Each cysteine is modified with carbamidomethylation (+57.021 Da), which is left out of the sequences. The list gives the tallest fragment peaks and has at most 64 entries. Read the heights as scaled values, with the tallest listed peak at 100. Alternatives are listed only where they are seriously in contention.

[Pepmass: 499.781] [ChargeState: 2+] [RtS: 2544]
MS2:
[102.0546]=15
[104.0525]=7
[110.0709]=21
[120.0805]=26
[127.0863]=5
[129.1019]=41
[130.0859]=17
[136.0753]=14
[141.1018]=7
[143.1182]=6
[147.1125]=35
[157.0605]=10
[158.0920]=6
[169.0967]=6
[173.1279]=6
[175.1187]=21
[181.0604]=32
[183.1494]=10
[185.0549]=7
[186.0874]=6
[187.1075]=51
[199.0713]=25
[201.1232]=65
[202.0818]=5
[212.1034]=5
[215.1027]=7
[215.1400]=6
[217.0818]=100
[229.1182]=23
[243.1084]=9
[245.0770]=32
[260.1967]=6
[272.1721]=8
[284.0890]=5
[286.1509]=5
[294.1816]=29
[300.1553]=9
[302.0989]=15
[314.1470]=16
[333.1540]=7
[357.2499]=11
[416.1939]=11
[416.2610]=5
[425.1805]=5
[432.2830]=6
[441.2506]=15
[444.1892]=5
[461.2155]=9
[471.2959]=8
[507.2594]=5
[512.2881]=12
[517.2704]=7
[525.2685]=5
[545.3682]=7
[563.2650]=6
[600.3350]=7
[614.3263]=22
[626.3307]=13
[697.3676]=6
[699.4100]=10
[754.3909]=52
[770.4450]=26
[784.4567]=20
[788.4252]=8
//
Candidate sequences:
1) DLAVENPIK (very high)
Mods: none | Chemical formula: C44H75N11O15 | Intensity explained: 27% | Protein: Mitochondrial chaperone BCS1 (Bcs1l, Q9CZP5) | Position in protein: 292-300 | Protein's organism: Mus musculus | Measured neutral mass: 997.547 Da
Peak assignments:
  147.1125 y1
  260.1967 y2
  357.2499 y3
  471.2959 y4
  600.3350 y5
  699.4100 y6
  770.4450 y7
  229.1182 b2
  300.1553 b3
  129.1019 y1-H2O
  130.0859 y1-NH3
  201.1232 a2
  102.0546 E immonium
Likely interfering peptide: DEGANAFFK [z=2] - b2 245.0770, y2 294.1816, b3 302.0989, y3 441.2506, y4 512.2881, y5 626.3307, y6 697.3676, y7 754.3909

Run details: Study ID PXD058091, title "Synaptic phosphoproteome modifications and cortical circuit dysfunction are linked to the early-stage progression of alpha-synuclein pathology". Species sampled: Mus musculus. enzyme=trypsin. Peptides were fragmented with HCD and the spectra were recorded on Orbitrap Fusion Lumos.